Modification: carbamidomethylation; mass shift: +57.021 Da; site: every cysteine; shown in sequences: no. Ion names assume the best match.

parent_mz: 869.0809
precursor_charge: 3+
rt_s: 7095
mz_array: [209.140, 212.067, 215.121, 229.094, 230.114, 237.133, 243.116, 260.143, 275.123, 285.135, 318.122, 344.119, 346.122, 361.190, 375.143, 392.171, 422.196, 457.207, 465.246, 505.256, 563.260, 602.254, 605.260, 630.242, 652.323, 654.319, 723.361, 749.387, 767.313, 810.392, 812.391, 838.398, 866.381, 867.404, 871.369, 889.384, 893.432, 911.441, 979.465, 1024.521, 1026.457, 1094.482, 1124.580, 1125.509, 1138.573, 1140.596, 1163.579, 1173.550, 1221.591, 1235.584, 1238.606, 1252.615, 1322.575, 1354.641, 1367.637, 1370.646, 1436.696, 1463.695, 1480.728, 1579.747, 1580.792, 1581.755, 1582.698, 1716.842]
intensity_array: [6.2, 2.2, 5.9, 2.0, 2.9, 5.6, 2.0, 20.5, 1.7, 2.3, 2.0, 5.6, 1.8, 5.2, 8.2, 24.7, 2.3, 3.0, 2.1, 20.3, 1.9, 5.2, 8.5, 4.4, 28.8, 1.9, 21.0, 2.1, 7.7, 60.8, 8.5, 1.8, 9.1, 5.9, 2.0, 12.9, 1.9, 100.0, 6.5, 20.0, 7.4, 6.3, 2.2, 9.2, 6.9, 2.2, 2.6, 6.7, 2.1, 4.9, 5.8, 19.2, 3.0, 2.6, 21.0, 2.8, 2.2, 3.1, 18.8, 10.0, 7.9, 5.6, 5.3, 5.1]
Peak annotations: {"209.140": "int HV-CO", "229.094": "int NN", "237.133": "int HV", "243.116": "b2-NH3+", "260.143": "b2+", "275.123": "int HH", "285.135": "int FH", "318.122": "y2-NH3+", "344.119": "int DNN", "346.122": "int TED", "361.190": "b3+", "375.143": "y3-NH3+", "392.171": "y3+", "422.196": "int FHH", "457.207": "int IDNN", "465.246": "int HVID", "505.256": "y4+", "563.260": "b9++", "605.260": "b5+", "652.323": "y5+", "723.361": "y6+", "810.392": "y7+", "871.369": "b7-H2O+", "889.384": "b7+", "893.432": "y8-H2O+", "911.441": "y8+", "1024.521": "y9+", "1125.509": "b9+", "1138.573": "y10+", "1173.550": "y20++", "1235.584": "y11-NH3+", "1238.606": "b10+", "1252.615": "y11+", "1367.637": "y12+", "1463.695": "y13-NH3+", "1480.728": "y13+", "1716.842": "y15+"}
Top hit: MKTEDFHHVIDNNLTSAFIGCR 99%
Modifications: only the fixed ones | Calculated monoisotopic mass: 2604.2213 Da | Mass error: -0.2 ppm | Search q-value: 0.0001 | Neutral mass: 2604.221 Da | Stretches of unproven order: M1-K2, E4-D5, F6-H7, H8-V9, G20-R22

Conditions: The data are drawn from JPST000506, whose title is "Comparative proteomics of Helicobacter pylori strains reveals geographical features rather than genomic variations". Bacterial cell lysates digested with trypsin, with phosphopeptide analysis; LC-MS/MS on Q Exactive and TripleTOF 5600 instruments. Recorded for this sample: organism: Helicobacter pylori. Proteolytic enzyme: trypsin.